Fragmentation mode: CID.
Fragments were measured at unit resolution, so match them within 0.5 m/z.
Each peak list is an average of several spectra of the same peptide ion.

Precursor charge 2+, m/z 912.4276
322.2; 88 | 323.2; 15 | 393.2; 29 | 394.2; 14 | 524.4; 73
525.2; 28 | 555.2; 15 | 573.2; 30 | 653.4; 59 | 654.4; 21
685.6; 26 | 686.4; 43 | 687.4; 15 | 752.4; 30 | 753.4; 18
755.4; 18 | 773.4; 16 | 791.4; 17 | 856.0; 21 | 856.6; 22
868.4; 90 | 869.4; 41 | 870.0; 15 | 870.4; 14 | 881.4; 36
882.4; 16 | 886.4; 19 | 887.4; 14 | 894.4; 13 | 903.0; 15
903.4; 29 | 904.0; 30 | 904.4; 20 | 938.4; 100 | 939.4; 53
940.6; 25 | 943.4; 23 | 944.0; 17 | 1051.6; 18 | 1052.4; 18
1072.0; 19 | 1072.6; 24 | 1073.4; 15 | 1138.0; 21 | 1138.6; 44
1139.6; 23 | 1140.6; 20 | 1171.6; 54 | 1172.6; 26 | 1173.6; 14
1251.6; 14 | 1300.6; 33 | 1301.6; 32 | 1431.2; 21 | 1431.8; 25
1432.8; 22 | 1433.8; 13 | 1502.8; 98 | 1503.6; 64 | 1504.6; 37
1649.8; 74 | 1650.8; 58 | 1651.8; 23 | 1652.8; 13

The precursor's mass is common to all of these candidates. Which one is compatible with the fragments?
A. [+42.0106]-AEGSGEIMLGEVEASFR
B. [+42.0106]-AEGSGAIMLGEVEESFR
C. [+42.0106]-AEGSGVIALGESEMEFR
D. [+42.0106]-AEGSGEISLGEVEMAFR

D, namely [+42.0106]-AEGSGEISLGEVEMAFR. The b and y ions that match come to 10 for A, 5 for B, 5 for C and 23 for D.

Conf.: firm, 99%
Ions assigned: y(2) +FR 322.2 | y(3) +A 393.2 | y(4) +M 524.4 | y(5) +E 653.4 | y(6) +V 752.4 | y(7) +E 881.4 | y(8) +G 938.4 | y(9) +L 1051.6 | y(10) +S 1138.6 | y(11) +I 1251.6 | y(15)^2 791.4 | y(16)^2 +E 856.0 | b(6) 573.2 | b(7) +I 686.4 | b(8) +S 773.4 | b(9) +L 886.4 | b(10) +G 943.4 | b(11) +E 1072.6 | b(12) +V 1171.6 | b(13) +E 1300.6 | b(14) +M 1431.8 | b(15) +A 1502.8 | b(16) +F 1649.8 | b(6)-H2O 555.2 | b(8)-H2O 755.4 | b(9)-H2O 868.4 | parent-H2O^2 903.4 | y(5) isotope 654.4 | b(7) isotope 687.4 | y(6) isotope 753.4 | b(9)-H2O isotope 869.4 | y(7) isotope 882.4 | b(9) isotope 887.4 | y(8) isotope 939.4 | b(11) isotope 1073.4 | y(10) isotope 1139.6 | b(12) isotope 1172.6 | b(13) isotope 1301.6 | b(14) isotope 1432.8 | b(16) isotope 1650.8